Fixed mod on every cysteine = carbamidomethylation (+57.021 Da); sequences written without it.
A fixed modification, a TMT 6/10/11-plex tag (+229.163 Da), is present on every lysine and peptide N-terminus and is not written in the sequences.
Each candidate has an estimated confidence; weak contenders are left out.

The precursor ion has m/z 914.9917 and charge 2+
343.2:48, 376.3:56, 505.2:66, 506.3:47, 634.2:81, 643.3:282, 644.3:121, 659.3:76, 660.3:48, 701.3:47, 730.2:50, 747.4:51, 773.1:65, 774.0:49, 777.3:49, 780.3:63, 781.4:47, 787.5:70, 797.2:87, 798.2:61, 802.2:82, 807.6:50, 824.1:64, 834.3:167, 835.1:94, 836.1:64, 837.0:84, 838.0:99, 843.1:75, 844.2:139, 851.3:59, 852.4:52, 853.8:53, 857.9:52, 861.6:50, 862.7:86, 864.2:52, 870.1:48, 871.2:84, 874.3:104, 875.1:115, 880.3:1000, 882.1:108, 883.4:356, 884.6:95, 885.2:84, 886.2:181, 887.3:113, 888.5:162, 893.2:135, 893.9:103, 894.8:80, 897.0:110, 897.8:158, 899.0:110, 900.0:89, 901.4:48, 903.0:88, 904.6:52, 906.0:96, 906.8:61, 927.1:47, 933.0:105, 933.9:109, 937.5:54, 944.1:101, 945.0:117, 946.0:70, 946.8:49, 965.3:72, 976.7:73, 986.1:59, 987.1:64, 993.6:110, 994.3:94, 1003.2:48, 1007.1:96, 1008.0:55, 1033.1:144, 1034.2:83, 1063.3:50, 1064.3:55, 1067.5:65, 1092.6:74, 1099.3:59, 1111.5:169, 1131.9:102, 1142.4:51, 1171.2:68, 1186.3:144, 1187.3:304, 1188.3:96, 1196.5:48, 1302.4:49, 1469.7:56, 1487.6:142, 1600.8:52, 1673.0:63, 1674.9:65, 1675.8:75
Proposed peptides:
  LGQDSLTPEQVAWR, probability 0.90
Modifications: only the fixed ones; Formula: C78[13C]4H130N21[15N]O25; Bonds covered: 3 of 13; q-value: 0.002; Protein match: B-cell CLL/lymphoma 9-like protein (BCL9L, Q86UU0); Location: 508-521; Taxon: Homo sapiens; Observed mass: 1827.969 Da
Assignments:
b4: 643.3
b4 isotope: 644.3
y5: 659.3
y7: 885.2
parent-H2O²⁺: 906.0
y13-NH3: 1469.7

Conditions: The sample material stems from Homo sapiens. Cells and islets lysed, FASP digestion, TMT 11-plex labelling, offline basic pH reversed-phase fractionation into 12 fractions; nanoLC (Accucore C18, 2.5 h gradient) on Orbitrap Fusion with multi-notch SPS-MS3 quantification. Proteins were digested with trypsin. Fragmentation was carried out by CID, with Orbitrap Fusion as the instrument. Expect fragment mass errors of up to 0.5 m/z.